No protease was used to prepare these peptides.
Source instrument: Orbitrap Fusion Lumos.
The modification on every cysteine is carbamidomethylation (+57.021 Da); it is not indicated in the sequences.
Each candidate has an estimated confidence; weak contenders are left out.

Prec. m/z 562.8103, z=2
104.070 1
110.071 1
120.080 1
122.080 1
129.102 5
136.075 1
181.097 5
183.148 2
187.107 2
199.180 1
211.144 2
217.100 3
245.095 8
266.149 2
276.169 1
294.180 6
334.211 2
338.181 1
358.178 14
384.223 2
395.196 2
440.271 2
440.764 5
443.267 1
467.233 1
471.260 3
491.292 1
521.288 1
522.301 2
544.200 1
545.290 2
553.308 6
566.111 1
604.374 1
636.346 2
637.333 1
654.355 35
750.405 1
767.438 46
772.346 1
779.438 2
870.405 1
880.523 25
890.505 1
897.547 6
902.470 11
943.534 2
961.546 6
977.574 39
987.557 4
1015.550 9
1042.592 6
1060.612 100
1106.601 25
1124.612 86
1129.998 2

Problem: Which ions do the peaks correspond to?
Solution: 136.075 (Y immonium) | 181.097 (b(2)-CH4SO) | 217.100 (a(2)) | 245.095 (b(2)) | 294.180 (b(3)-CH4SO) | 338.181 (y(2)) | 358.178 (b(3)) | 384.223 (y(6)^2) | 440.764 (y(7)^2) | 443.267 (a(4)) | 471.260 (b(4)) | 553.308 (y(4)) | 636.346 (y(5)-H2O) | 637.333 (y(5)-NH3) | 654.355 (y(5)) | 750.405 (y(6)-NH3) | 767.438 (y(6)) | 880.523 (y(7)) | 943.534 (b(8)) | 977.574 (y(8)) | 1124.612 (p)

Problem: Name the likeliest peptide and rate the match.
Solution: {"M[+15.9949]PIITSKRY": 0.99}

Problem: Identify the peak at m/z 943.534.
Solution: Peak at m/z 943.534, assigned b(8): the first 8 residues (MPIITSKR), charge 1+.